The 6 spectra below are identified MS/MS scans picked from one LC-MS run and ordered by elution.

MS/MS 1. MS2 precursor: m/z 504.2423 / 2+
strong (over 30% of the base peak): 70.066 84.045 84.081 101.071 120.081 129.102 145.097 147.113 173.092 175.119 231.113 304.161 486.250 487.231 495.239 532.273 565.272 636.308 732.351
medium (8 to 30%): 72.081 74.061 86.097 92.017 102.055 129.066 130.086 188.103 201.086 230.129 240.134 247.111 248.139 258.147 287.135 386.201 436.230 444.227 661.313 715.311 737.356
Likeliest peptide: QFAEEQQK
Probability correct: 0.99
Precursor mass error: -1.9 ppm
Fragment ions: 84.045 is E-H2O immonium; 84.081 is K-NH3 immonium; 101.071 is a_1; 102.055 is E immonium; 120.081 is F immonium; 129.102 is y_1-H2O; 130.086 is y_1-NH3; 147.113 is y_1; 248.139 is a_2; 258.147 is y_2-NH3; 386.201 is y_3-NH3; 495.239 is prec-H2O++; 532.273 is y_4; 661.313 is y_5; 715.311 is b_6-H2O; 732.351 is y_6

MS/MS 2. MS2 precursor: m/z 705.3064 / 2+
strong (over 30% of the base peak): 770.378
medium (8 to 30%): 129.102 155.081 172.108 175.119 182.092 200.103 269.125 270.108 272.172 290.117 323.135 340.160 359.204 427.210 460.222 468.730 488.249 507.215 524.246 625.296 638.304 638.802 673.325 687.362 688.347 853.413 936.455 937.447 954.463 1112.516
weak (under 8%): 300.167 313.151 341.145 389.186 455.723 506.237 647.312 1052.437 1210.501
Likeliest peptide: QASATT[Phospho]PGQESPR
Probability correct: 0.99
Precursor mass error: -0.1 ppm
Taxon: Macaca mulatta
Fragment ions: 155.081 is PG internal; 172.108 is a_2; 175.119 is y_1; 182.092 is b_2-H2O; 200.103 is b_2; 269.125 is b_3-H2O; 270.108 is b_3-NH3; 272.172 is y_2; 340.160 is b_4-H2O; 341.145 is b_4-NH3; 359.204 is y_3; 427.210 is y_8-H3PO4++; 488.249 is y_4; 673.325 is y_6; 770.378 is y_7; 853.413 is y_8-H3PO4; 954.463 is y_9-H3PO4; 1052.437 is y_9; 1210.501 is y_11

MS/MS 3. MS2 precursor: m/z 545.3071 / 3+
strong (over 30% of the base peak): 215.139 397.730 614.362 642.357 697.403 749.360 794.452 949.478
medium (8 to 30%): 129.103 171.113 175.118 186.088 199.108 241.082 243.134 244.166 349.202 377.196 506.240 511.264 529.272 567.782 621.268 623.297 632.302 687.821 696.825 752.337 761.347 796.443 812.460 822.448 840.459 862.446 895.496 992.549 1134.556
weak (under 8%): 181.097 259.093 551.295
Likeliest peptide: SRTPSLPTPPAREPK
Probability correct: 0.90
Precursor mass error: +2.9 ppm
Taxon: Macaca mulatta
Fragment ions: 129.103 is y_1-H2O; 171.113 is TP-CO internal; 181.097 is TP-H2O internal; 199.108 is TP internal; 244.166 is y_2; 349.202 is y_6++; 397.730 is y_7++; 511.264 is b_5-H2O; 529.272 is b_5; 551.295 is PPARE internal; 614.362 is a_6; 642.357 is b_6; 697.403 is y_6; 794.452 is y_7; 812.460 is a_8; 822.448 is b_8-H2O; 840.459 is b_8; 895.496 is y_8; 992.549 is y_9
Apparently also in the isolation window: LEEEGQSLKDEMAR/3 at m/z 545.60, with 175.118 is y_1; 243.134 is b_2; 377.196 is y_3; 506.240 is y_4; 621.268 is y_5; 749.360 is y_6; 862.446 is y_7; 949.478 is y_8; 1134.556 is y_10

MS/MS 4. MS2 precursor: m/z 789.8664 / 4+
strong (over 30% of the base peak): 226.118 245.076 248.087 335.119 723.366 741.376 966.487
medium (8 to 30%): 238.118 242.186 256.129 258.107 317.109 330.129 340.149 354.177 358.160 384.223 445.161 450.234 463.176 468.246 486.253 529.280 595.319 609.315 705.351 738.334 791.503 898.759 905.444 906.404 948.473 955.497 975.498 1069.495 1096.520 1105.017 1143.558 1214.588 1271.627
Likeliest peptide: EDLKPSAPQQEGEAAKEKEEVAEEAQSGGD
Probability correct: 0.90
Precursor mass error: -0.4 ppm
Taxon: Macaca mulatta
Fragment ions: 226.118 is PQ internal; 238.118 is PSA-H2O internal; 242.186 is LK internal; 245.076 is b_2; 248.087 is y_3; 256.129 is PSA internal; 258.107 is QE internal; 317.109 is y_4-H2O; 330.129 is AEE internal; 335.119 is y_4; 340.149 is b_3-H2O; 354.177 is PQQ internal; 358.160 is b_3; 384.223 is KPSA internal; 463.176 is y_5; 468.246 is b_4-H2O; 486.253 is b_4; 723.366 is b_7-H2O; 741.376 is b_7; 898.759 is b_25+++; 948.473 is b_9-H2O; 966.487 is b_9

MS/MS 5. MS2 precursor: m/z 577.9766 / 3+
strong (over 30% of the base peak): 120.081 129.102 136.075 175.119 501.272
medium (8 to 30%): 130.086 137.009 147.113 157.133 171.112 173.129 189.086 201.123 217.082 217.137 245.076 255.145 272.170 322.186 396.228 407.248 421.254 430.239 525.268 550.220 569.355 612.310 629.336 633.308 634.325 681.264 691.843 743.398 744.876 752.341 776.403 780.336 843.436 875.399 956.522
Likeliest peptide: KFTPNPSAIFQASAPR
Probability correct: 0.90
Precursor mass error: -1.4 ppm
Fragment ions: 120.081 is F immonium; 175.119 is y_1; 255.145 is y_2-NH3; 272.170 is y_2; 430.239 is y_4; 501.272 is y_5; 612.310 is y_6-NH3; 629.336 is y_6; 776.403 is y_7; 843.436 is b_8; 956.522 is b_9

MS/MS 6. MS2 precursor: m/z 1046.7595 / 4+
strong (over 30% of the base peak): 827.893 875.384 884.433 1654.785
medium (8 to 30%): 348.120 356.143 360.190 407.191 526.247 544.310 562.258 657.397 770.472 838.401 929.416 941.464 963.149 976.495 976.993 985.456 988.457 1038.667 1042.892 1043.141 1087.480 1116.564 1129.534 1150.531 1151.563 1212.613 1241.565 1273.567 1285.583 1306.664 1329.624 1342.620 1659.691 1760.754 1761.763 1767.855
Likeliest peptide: TDMAGPSATKSPEEGAETPVYLALLPLDAEGPHGQFVMEK
Probability correct: 0.90
Precursor mass error: -1.0 ppm
Fragment ions: 348.120 is b_3; 356.143 is PEE internal; 360.190 is PVY internal; 407.191 is y_3; 526.247 is PLDAE internal; 544.310 is PVYLA internal; 657.397 is PVYLAL internal; 827.893 is y_15++; 838.401 is y_7; 884.433 is y_16++; 929.416 is b_19++; 976.495 is y_18++; 976.993 is y_18++ isotope; 1129.534 is y_10; 1212.613 is y_22++; 1241.565 is y_11-NH3; 1273.567 is b_13; 1329.624 is y_12; 1654.785 is y_15; 1659.691 is b_17; 1760.754 is b_18; 1761.763 is b_18 isotope; 1767.855 is y_16

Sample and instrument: Species listed for the study: Macaca mulatta and Rattus norvegicus. Experimental condition: material: dorsolateral prefrontal cortex; time: 25.3 years of age; age group: aged; extract: heat-stable fraction, total lysate (unenriched). Peptides were generated by digestion with trypsin. MS/MS acquired on Q Exactive.